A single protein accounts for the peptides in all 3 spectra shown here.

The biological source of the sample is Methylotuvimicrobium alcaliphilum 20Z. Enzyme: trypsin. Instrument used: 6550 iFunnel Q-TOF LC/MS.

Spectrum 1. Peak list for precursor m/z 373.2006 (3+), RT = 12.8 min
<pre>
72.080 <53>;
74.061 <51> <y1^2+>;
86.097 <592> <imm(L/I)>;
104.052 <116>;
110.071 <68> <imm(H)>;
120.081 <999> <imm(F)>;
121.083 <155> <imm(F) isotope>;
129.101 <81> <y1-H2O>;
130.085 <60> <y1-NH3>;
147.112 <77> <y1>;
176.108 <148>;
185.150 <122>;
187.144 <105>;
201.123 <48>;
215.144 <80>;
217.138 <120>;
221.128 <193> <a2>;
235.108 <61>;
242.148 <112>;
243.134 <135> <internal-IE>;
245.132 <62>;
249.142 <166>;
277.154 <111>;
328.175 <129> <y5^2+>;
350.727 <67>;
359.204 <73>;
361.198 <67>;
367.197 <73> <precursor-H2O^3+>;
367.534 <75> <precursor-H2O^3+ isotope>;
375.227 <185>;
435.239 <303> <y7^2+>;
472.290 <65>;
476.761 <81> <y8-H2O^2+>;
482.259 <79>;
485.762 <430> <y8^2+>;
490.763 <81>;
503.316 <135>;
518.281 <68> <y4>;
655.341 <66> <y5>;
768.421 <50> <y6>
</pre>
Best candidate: FTTIHIEEK
Match probability: 99%
Runners-up: none found

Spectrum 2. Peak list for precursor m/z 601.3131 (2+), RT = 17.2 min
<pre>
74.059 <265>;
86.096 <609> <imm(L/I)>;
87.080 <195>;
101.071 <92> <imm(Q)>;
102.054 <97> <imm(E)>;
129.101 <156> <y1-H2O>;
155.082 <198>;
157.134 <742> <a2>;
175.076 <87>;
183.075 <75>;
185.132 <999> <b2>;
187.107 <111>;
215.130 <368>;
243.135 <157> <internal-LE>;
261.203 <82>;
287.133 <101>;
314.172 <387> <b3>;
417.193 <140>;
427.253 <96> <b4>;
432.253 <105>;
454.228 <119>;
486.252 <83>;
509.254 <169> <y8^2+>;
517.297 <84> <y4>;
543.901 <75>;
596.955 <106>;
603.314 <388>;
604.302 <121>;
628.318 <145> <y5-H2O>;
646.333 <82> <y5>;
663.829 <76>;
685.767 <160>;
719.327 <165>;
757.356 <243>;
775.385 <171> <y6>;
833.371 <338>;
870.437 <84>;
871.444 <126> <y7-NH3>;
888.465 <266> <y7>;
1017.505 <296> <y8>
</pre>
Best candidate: ALEIEEEQIK
Match probability: 90%
Runners-up: none found

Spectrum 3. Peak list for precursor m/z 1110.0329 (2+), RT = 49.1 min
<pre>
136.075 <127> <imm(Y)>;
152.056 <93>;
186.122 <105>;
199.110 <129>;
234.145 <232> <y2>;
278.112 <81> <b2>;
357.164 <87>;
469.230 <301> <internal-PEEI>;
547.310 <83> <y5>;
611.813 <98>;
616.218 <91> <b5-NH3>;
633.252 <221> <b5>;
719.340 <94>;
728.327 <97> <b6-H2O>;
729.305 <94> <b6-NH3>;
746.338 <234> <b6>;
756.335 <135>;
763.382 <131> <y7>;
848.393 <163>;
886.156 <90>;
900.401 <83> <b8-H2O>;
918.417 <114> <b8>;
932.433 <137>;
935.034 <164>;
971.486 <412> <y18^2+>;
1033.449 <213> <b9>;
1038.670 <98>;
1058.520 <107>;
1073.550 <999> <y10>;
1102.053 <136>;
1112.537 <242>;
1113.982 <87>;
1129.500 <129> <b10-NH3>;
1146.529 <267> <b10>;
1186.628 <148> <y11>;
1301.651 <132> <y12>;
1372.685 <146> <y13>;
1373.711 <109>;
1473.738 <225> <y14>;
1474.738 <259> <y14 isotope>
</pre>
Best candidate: YNPEEITADIPNVSEEALSK
Match probability: 99%
Runners-up: none found

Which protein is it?
DNA-directed RNA polymerase subunit beta (rpoB, G4STM5).

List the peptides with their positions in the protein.
FTTIHIEEK (834-842), YNPEEITADIPNVSEEALSK (851-870), ALEIEEEQIK (951-960).

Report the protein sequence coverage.
39 of 1358 residues; coverage 3%.